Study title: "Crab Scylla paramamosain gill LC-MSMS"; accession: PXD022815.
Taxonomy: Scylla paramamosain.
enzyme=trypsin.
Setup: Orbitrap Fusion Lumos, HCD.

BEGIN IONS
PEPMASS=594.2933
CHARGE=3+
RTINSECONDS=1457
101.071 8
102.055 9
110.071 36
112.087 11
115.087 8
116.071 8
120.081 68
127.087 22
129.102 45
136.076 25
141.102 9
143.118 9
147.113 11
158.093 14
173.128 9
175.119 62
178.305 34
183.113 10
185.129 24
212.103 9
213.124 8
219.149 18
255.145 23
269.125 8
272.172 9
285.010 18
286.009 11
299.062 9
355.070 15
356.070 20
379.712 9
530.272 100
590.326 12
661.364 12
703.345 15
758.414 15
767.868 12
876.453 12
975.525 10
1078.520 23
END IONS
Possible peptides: {"VFEGNRPTNSIM[+31.9898]VER": "very low"}
Interpreted peaks: 120.08 is F immonium | 175.12 is y1+ | 1078.52 is y9+ | 219.15 is a2+ | 703.35 is b6+ | 158.09 is y1-NH3+ | 767.87 is y13++ | 112.09 is R-NH3 immonium | 102.06 is E immonium